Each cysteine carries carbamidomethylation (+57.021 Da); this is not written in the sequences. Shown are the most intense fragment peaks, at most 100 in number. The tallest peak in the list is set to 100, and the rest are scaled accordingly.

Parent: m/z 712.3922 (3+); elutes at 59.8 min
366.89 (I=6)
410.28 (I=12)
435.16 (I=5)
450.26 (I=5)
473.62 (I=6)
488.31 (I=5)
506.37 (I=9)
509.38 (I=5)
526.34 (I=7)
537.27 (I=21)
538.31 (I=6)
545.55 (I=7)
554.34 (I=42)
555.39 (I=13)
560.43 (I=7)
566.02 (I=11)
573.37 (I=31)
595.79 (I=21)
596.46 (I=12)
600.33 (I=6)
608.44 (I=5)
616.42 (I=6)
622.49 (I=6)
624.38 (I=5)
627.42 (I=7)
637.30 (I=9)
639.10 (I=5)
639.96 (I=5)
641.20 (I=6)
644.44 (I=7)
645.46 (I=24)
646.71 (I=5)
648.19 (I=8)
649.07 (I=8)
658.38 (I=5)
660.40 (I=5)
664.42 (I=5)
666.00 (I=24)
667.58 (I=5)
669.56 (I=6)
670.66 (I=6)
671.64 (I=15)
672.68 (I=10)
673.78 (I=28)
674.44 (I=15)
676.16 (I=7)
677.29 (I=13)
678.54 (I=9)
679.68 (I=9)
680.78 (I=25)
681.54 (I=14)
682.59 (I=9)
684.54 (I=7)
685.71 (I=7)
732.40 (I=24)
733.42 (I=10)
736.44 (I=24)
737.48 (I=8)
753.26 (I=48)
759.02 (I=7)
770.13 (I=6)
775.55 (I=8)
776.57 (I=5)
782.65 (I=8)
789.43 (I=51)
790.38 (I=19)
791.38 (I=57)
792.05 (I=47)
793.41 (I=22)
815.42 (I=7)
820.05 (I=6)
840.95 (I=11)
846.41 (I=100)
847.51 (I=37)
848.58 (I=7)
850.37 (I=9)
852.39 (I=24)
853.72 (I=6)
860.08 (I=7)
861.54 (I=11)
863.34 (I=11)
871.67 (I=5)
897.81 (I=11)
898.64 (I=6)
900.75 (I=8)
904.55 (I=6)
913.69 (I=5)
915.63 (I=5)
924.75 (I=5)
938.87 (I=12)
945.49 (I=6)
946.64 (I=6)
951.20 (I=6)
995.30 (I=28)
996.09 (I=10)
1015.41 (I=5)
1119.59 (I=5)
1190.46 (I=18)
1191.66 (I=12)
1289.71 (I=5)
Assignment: AGVINVPGPVTGGAVGGPFNNLK (99%)
Modifications: none; Molecular formula: C96H155N27O28; Mass error: +0.6 ppm; Cleavages seen: 11 of 22; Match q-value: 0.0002; Protein: Glucokinase (TCDM_06590, V5BBU8); Taxon: Trypanosoma cruzi; Stretches of unproven order: A1-N5, P7-P9, P18-F19, N20-K23
Fragment annotation: 488.31: y4, 537.27: y11²⁺ or b6-NH3, 554.34: b6, 555.39: b6+i, 566.02: y12²⁺, 595.79: b14²⁺, 616.42: y13²⁺, 645.46: b15²⁺, 666.00: y14²⁺, 673.78: b16²⁺, 732.40: y6, 733.42: y6+i, 789.43: y7, 790.38: y7+i, 791.38: y17²⁺, 840.95: y18²⁺, 846.41: y8, 847.51: y8+i, 904.55: b10, 945.49: y9, 995.30: b22²⁺ or y21-H2O²⁺, 1119.59: b13, 1289.71: b15

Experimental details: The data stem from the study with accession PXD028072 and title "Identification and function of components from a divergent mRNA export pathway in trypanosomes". Sample: Trypanosoma cruzi Dm28c. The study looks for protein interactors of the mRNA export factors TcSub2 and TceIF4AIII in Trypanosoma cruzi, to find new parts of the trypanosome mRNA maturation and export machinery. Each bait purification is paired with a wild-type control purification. Conditions of this sample: strain: Dm28c; genotype: wild type. Protease: trypsin. Instrument used: LTQ Orbitrap XL ETD. Fragment masses are of low resolution, good to about 0.5 m/z.